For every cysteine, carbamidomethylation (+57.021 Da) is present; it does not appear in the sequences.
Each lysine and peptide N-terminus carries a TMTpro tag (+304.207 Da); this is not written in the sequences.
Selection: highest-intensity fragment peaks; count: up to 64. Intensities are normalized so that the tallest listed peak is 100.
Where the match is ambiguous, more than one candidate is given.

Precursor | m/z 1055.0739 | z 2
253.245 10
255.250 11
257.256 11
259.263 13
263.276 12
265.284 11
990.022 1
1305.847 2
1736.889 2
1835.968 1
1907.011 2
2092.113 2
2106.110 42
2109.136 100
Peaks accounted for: 2109.136 is prec, 1736.889 is b13, 1907.011 is b15, 1835.968 is b14
Best match: NGNWPIPGDRIPDVAAL
Confidence in the match: tentative
Lower-ranked matches: none
Precursor neutral mass: 2108.133 Da

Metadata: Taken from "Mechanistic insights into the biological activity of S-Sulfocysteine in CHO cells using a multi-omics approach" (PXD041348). Sample origin: Cricetulus griseus. Cell pellets lysed in RIPA, reduced/alkylated, on-bead trypsin digestion (KingFisher), TMTpro 16plex labeling, mixed, high-pH reversed-phase fractionation; nanoLC on Aurora C18 column with timsTOF Pro in DDA-PASEF positive mode. Experimental condition: run type: fraction series; strain: CHO-K1 GS; material: cells; extract: tryptic peptides, high pH reversed-phase fraction; fraction: fraction 3. Enzyme used for proteolysis: trypsin. The peptides were measured on timsTOF Pro.